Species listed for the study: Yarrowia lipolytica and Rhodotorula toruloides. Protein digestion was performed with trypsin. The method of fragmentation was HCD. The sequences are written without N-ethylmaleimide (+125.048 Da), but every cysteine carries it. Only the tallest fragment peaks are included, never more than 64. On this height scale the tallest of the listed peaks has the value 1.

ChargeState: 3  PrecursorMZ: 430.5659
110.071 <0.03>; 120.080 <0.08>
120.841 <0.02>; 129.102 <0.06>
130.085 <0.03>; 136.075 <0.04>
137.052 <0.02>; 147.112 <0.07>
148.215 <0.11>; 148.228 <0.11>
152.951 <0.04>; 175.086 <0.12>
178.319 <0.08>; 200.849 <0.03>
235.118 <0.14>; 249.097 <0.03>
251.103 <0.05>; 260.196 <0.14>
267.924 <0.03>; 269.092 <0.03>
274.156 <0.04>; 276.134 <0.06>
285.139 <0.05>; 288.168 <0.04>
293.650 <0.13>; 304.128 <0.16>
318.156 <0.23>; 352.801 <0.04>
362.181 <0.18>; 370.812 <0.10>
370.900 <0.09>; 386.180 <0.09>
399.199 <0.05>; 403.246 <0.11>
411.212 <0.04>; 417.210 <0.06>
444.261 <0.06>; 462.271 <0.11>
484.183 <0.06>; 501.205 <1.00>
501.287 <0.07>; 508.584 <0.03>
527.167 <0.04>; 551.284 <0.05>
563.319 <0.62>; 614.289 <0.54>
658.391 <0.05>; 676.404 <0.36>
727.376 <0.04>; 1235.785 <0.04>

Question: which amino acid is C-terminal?
Lysine, i.e. K.

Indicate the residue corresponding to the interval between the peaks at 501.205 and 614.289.
Gap 113.084: leucine or isoleucine (L/I), residue mass 113.084.

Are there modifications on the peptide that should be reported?
Yes. Modification(s): oxidation on W8.

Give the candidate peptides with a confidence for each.
DRNDLITW(+15.99)LK
Match probability: 90%

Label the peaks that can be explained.
y1-18 (129.102); y1-17 (130.085); y1 (147.112); b4^2 (251.103); y2 (260.196); int. TW(+15.99)-28 (276.134); int. TW(+15.99) (304.128); b3 (386.180); int. ITW(+15.99) (417.210); y3-18 (444.261); y3 (462.271); b4-17 (484.183); b4 (501.205); y4 (563.319); b5 (614.289); y5-18 (658.391); y5 (676.404); b6 (727.376)

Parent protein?
Decapping nuclease (Rt10032_c06g2885, A0A511KES1, Rhodotorula toruloides), residues 580 to 589; number of other genes with the same peptide: 2.

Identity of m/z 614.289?
m/z 614.289 is identified as b5, representing the first 5 residues (DRNDL), charge 1+.

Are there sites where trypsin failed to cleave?
The count is 1, after R2.